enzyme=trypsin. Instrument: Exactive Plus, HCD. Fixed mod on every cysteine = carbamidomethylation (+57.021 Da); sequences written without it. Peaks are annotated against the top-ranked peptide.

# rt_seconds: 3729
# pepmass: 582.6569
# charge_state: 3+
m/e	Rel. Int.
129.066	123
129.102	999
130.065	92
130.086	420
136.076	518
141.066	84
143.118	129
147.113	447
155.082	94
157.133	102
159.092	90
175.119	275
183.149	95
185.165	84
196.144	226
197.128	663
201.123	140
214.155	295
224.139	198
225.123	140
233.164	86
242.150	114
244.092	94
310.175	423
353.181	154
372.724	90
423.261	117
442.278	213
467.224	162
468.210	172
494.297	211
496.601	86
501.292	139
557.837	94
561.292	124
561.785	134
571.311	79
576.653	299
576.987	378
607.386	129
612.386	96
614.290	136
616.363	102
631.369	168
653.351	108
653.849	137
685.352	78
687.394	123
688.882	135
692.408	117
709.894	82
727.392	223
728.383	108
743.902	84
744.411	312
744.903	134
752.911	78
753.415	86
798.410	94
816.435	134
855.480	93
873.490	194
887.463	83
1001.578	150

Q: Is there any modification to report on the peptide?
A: No modifications to list.

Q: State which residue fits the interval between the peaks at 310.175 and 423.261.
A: Difference 113.086, in line with leucine or isoleucine (L/I) (residue mass 113.084).

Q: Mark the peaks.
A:
129.102: y1-H2O
130.086: y1-NH3
136.076: immonium Y
147.113: y1
214.155: a2
224.139: b2-H2O
225.123: b2-NH3
242.150: b2
244.092: internal-QD
310.175: y2
353.181: b3-NH3
372.724: y6²⁺
423.261: y3
467.224: b4-H2O
468.210: b4-NH3
494.297: y4
501.292: y8²⁺
557.837: y9²⁺
561.292: b9-H2O²⁺
561.785: b9-NH3²⁺
576.653: precursor-H2O³⁺
576.987: precursor-NH3³⁺
607.386: y5
614.290: b5-H2O
631.369: y10²⁺
653.351: b11-H2O²⁺
653.849: b11-NH3²⁺
688.882: y11²⁺
709.894: b12-H2O²⁺
743.902: y12-H2O²⁺
752.911: y12²⁺
753.415: y12²⁺+i
855.480: b7-H2O
873.490: b7
1001.578: y8

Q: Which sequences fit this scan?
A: QLQDFLKEHLALYK
Reliability: very high

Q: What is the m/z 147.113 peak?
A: m/z 147.113 is assigned as y1, that is, the last residue (K), charge 1+.

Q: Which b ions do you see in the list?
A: b2 and b7.